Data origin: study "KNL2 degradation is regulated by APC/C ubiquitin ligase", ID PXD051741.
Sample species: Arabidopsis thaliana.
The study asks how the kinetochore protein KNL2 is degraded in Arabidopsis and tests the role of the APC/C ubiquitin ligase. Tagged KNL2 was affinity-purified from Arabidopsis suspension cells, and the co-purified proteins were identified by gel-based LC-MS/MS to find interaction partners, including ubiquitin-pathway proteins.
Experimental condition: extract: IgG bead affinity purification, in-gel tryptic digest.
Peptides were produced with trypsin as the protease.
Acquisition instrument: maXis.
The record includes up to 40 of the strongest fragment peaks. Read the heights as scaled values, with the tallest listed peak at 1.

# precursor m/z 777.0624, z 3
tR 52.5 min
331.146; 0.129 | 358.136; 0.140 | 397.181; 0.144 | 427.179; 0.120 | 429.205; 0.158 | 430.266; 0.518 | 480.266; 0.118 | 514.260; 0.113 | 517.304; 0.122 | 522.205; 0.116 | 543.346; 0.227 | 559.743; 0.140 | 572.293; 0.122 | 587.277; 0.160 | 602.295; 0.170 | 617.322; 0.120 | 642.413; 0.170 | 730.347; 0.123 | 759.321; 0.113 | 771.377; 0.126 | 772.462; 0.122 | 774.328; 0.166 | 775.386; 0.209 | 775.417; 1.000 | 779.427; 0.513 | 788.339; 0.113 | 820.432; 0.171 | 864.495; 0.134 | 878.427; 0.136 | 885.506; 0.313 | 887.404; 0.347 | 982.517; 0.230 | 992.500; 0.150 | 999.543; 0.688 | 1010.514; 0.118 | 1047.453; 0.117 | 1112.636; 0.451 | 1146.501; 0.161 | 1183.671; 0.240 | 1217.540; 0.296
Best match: SNDVEKDVC[Carbamidomethyl]VAINNEVISPVK (firm)
PTMs: carbamidomethylation on C9
Calculated mass: 2328.1631 Da
Error: +1.0 ppm
Backbone bonds with an ion: 10 of 20
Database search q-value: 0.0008
Neutral mass: 2328.165 Da
Residues whose order the peaks leave open: S1-D7, N14-E15, S18-K21
Fragment matches:
358.136  internal NNE
430.266  y4
543.346  y5
642.413  y6
771.377  parent-NH3+++
788.339  b7
820.432  y15-NH3++
885.506  y8
887.404  b8
982.517  y9-NH3
999.543  y9
1047.453  b9
1112.636  y10
1146.501  b10
1183.671  y11
1217.540  b11